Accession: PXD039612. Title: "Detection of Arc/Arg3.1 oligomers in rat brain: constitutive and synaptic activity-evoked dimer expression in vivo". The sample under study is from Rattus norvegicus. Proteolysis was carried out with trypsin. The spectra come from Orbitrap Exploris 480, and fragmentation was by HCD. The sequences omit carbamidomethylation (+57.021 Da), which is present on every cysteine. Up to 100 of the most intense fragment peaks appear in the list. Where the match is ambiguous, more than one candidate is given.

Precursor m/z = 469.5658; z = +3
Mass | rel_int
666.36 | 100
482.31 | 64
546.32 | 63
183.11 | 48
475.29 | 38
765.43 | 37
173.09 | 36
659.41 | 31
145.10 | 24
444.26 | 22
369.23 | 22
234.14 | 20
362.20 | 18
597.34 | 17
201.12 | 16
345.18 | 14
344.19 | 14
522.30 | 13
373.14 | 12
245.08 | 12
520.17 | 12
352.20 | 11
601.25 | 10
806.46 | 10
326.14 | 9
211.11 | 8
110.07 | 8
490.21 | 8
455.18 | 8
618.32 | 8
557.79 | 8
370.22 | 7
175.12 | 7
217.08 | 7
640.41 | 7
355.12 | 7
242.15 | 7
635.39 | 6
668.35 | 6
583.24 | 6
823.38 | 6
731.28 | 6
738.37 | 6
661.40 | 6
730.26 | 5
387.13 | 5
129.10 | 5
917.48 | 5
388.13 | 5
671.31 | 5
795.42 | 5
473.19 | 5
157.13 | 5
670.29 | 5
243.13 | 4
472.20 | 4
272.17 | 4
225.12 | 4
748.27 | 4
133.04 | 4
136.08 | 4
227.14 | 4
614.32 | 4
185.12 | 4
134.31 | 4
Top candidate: EVDEQM[Oxidation]LAIQSK [99%]
Modified residues: oxidation on M6
Molecular formula: C58H99N15O23S
Monoisotopic mass: 1405.6759 Da
Precursor mass error: -0.2 ppm
Bonds covered: 7 of 11
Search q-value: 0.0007
Observed mass: 1405.676 Da
Marked peaks: 129.10 y_1-H2O, 173.09 y_3-NH3²⁺, 201.12 a_2, 211.11 b_2-H2O, 234.14 y_2, 326.14 b_3-H2O, 344.19 y_3-H2O, 345.18 y_3-NH3, 355.12 int DEQ-H2O, 362.20 y_3, 373.14 int DEQ, 455.18 b_4-H2O, 472.20 int VDEQ, 473.19 b_4, 475.29 y_4, 520.17 int DEQM[Oxidation], 546.32 y_5, 583.24 b_5-H2O, 601.25 b_5, 659.41 y_6, 917.48 y_8-NH3